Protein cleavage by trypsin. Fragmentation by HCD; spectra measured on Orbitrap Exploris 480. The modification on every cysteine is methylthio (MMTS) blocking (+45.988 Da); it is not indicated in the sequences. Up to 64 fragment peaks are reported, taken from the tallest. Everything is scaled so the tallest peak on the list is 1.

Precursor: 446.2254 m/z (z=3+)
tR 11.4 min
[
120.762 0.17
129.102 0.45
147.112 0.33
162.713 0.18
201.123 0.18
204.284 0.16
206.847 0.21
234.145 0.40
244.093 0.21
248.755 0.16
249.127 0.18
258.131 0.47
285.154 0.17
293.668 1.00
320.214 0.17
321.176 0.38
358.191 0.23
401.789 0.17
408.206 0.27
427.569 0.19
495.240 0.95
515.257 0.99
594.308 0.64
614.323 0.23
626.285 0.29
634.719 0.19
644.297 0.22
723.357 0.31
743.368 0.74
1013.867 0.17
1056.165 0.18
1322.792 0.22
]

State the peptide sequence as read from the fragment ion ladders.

Precursor m/z = 446.2254, charge = 3+, neutral mass = 1335.654 Da.

y-ion ladder, read starting at the C-terminus, from H2O plus a proton (19.018):
y1 147.112: +128.094 = K
y2 234.145: +87.033 = S
y3 321.176: +87.031 = S
y4 408.206: +87.030 = S
y5 495.240: +87.034 = S
y6 594.308: +99.068 = V
y7 723.357: +129.049 = E
Last y -> MH+ (whole peptide): 613.30 = an unresolved gap

The b ladder begins at 1.007 (a proton) and is read from the N-terminus:
b 515.257: +514.250 = an unresolved gap
b 614.323: +99.066 = V
b 743.368: +129.045 = E

What the steps support is <gap 514.250>VEVSSSSK; they leave the rest open.

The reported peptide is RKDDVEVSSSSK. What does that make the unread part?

RKDD accounts for the 514.250 gap (calc. 514.250).
Whole peptide: calculated 1335.663 Da, measured 1335.654.

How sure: 99%
Peak assignments:
515.26	b4
495.24	y5
743.37	b6
594.31	y6
258.13	b4++
129.10	y1-H2O
234.15	y2
321.18	y3
147.11	y1
723.36	y7
408.21	y4
614.32	b5
249.13	b4-H2O++